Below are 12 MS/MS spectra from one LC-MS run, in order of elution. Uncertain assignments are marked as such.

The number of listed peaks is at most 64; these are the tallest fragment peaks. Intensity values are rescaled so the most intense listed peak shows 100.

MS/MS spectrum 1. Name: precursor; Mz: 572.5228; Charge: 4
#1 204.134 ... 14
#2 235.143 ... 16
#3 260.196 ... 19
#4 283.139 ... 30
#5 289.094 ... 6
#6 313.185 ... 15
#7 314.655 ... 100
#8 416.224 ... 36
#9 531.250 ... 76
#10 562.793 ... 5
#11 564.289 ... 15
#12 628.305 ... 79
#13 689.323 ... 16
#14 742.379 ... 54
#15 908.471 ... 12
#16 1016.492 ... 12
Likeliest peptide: YVDNHGKVTEAYPANPN(+0.98)GSPR (0.60)
Annotation:
ion	m/z
a2	235.143
int(PAN)	283.139
y6 2+	314.655
y4	416.224
y5	531.250
y6	628.305
b12 2+	689.323

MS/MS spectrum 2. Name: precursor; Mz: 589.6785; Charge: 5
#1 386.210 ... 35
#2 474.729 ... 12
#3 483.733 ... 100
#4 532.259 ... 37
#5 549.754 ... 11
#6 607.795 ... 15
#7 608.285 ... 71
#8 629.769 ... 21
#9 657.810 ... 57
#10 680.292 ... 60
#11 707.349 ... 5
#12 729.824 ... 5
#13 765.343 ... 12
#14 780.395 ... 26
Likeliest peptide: M(+15.99)KEGIHPNYEVVAVTC(+57.02)SC(+57.02)GNKFETR at M+2 (0.80); alternatively M(+15.99)KADIHPNYEVVAVTC(+57.02)SC(+57.02)GNKFETR at M+2 (0.10)
More than one sequence is compatible with the scan.
Annotation (top candidate):
ion	m/z
y9 2+	549.754
b10 2+	608.285
y10 2+	629.769
b11 2+	657.810
y11 2+	680.292
b12 2+	707.349
y12 2+	729.824
y13 2+	765.343

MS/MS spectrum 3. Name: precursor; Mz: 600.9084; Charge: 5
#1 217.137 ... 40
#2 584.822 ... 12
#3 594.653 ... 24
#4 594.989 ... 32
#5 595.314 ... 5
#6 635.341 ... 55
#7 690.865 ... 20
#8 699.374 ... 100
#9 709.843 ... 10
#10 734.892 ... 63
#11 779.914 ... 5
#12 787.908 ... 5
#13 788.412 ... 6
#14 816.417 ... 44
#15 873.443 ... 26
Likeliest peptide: LMQETQHSALLNYAQTYQHRPLAQR at M+3 (0.85)
Elemental formula: C130H205N41O39S; Calculated monoisotopic mass: 2996.5039 Da; Residues the ladder does not order: L1-L11, Y17-R25
Annotation:
ion	m/z
a2	217.137
y9 2+	584.822
y10 2+	635.341
y11-NH3 2+	690.865
y11 2+	699.374
y12 2+	734.892
y13 2+	816.417
y14 2+	873.443

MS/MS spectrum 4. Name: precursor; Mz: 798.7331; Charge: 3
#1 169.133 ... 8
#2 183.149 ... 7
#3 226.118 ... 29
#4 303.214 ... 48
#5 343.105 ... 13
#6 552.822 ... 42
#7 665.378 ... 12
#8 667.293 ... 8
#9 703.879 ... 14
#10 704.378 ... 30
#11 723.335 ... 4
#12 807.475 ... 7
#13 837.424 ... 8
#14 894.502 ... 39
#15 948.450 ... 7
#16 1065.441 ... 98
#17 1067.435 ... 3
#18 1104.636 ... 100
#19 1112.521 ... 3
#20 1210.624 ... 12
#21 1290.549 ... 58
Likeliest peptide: C(+57.02)AQ(-17.03)PARPEGDPQPLSYLLDKR (0.40)
Annotation:
ion	m/z
int(PQ)	226.118
y2	303.214
b3	343.105
y9 2+	552.822
y11 2+	665.378
b6	667.293
y6	807.475
y7	894.502
b10	1065.441
y9	1104.636
b12	1290.549

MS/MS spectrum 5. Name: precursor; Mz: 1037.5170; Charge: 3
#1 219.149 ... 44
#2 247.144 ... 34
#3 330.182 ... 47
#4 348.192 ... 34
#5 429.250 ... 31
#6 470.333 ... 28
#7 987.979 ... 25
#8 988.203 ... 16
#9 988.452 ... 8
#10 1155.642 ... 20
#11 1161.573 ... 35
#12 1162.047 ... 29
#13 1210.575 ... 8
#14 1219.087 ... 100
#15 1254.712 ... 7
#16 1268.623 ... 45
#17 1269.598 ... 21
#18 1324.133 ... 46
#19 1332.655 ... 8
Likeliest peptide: FVTVQVN(+0.98)GGGNHQEC(+57.02)LDVGYAVAHSPLIK (0.80)
Annotation:
ion	m/z
a2	219.149
b2	247.144
b3-H2O	330.182
b3	348.192
b4-H2O	429.250
y4	470.333
y11	1155.642
y22 2+	1161.573
y23-NH3 2+	1210.575
y23 2+	1219.087
y12	1254.712
y24 2+	1268.623
y25-NH3 2+	1324.133
y25 2+	1332.655

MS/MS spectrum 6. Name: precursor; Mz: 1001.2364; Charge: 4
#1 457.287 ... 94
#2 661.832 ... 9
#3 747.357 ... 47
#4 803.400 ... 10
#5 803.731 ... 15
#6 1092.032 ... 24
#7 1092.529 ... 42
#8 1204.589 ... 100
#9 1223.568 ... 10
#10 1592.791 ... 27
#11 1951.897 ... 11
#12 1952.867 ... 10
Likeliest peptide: RLGNEGYTFANVNGVPQPNDEDHTVDIMFVVDPGKR at M+1 (0.55)
Annotation:
ion	m/z
y4	457.287
b12 2+	661.832
b14 2+	747.357
y21 3+	803.731
y19 2+	1092.529
b11	1223.568
b15	1592.791

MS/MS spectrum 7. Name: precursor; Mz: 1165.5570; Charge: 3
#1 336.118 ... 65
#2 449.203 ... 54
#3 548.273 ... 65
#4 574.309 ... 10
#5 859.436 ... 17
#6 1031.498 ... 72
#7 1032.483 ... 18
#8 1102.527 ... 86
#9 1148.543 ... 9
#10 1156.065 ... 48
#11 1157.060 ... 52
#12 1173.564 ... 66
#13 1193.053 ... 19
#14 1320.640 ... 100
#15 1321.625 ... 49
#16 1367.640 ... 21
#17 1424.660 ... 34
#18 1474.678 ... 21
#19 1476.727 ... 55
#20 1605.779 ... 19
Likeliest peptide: DGYLVVNGGREGN(+0.98)ATATNVEGVFAAGDVADHVYR (0.40); alternatively DGYLVVNGGREGNATATN(+0.98)VEGVFAAGDVADHVYR (0.35); alternatively DGYLVVN(+0.98)GGREGNATATNVEGVFAAGDVADHVYR (0.15)
Annotation (top candidate):
ion	m/z
b3	336.118
b4	449.203
b5	548.273
y4	574.309
y7	859.436
y9	1031.498
y10	1102.527
y11	1173.564
y12	1320.640
y27 2+	1367.640
y28 2+	1424.660
y14	1476.727
y15	1605.779

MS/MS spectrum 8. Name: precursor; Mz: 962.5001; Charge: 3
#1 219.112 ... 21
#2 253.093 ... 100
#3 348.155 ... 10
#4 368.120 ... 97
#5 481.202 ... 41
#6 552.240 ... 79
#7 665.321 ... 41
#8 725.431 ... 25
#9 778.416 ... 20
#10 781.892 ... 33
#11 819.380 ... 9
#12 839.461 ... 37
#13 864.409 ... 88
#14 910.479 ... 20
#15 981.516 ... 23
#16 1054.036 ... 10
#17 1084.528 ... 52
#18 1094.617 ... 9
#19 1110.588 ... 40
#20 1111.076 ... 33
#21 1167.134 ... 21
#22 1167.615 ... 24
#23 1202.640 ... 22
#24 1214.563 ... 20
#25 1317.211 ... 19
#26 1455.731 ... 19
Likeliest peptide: DHDLALLEVNPLVIKADGDLHC(+57.02)LDAK at M+1 (0.90)
Elemental formula: C126H206N34O41S; Calculated monoisotopic mass: 2883.4800 Da; Residues the ladder does not order: D1-H2, E8-V13, I14-K15, A16-K26
Annotation:
ion	m/z
b2	253.093
b3	368.120
b4	481.202
b5	552.240
b6	665.321
b7	778.416
y19 2+	1054.036
y20 2+	1110.588
y21 2+	1167.134
y22 2+	1202.640
y11	1214.563
y13	1455.731

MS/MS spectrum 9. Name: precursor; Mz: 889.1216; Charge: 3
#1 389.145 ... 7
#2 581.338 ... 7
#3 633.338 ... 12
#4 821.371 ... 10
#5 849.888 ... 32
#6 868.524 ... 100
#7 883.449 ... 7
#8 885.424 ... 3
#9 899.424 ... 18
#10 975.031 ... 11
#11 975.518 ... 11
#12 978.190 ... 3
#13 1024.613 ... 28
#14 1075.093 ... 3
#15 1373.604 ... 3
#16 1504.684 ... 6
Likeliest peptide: AN(-17.03)GYQSLHTTLFGMHGVPIEIQIR (0.35)
Annotation:
ion	m/z
b4	389.145
y10 2+	581.338
b15 2+	821.371
b16 2+	849.888
y7	868.524
parent-NH3 3+	883.449
b17 2+	899.424
y17 2+	975.031
y9	1024.613
y19 2+	1075.093
b14	1504.684

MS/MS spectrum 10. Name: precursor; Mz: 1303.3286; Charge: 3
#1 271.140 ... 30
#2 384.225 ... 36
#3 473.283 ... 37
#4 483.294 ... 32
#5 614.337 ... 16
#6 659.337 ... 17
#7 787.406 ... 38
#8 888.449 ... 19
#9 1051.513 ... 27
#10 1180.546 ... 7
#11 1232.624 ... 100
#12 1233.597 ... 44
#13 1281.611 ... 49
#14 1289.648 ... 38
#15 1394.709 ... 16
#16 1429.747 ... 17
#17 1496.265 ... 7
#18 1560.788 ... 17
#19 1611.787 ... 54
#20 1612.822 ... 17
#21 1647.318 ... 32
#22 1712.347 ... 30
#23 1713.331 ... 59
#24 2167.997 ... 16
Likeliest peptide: AAQLVMATETDVVLPAKPQAMQAFLTEYTGAADGQIR at M+2 (0.90)
Elemental formula: C171H277N45O55S2; Calculated monoisotopic mass: 3904.9703 Da; Residues the ladder does not order: A1-Q3, A7-T8, T10-L14, P15-Q22, A23-F24, G30-A31, A32-D33, G34-R37
Annotation:
ion	m/z
b3	271.140
b4	384.225
y4	473.283
b5	483.294
b6	614.337
y6	659.337
y8	787.406
y9	888.449
y10	1051.513
y11	1180.546
y23 2+	1232.624
y12	1281.611
y13	1394.709
y28 2+	1496.265
y29 2+	1560.788
y15	1612.822
y32 2+	1712.347

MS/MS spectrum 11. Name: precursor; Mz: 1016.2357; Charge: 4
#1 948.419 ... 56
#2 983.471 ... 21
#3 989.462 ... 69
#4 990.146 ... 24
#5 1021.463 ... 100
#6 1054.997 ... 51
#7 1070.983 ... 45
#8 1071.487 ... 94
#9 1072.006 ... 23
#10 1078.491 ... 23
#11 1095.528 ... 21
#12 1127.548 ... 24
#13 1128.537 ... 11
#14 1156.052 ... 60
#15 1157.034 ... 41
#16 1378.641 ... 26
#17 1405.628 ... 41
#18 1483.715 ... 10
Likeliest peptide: YYANVNWALPISDNQGLVFDFNIYDTKSEGSAEYR at M+2 (0.55)
Annotation:
ion	m/z
y17 2+	1021.463
b9	1095.528
y20 2+	1156.052
y12	1405.628

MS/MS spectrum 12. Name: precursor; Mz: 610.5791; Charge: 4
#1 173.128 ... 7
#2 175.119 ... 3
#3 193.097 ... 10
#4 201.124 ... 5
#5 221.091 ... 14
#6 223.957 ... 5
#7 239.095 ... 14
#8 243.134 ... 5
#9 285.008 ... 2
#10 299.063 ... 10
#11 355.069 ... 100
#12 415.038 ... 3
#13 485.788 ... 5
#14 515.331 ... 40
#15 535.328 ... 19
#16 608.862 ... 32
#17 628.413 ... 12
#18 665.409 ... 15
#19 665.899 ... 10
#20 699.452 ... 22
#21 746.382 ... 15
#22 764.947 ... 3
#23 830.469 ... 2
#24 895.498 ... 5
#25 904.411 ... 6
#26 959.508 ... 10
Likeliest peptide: GYVSIEEMAQLFVVTPQTIRR at M+2 (0.90)
Elemental formula: C109H177N29O32S; Calculated monoisotopic mass: 2436.2835 Da; Residues the ladder does not order: G1-Y2, V3-I5, A9-Q10, V14-R20
Annotation:
ion	m/z
y1	175.119
a2	193.097
b2	221.091
y8 2+	485.788
y9 2+	535.328
y10 2+	608.862
y11 2+	665.409
y13 2+	764.947
y14 2+	830.469
y16 2+	959.508

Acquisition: The sample was obtained from Pseudomonas putida KT2440. Sample conditions: strain: PaW85 (KT2440 isogenic); material: whole cells; genotype: truA deletion; medium: M9 glucose + casamino acids; time: mid-log phase. The proteins were cleaved with trypsin. Instrument: LTQ Orbitrap XL.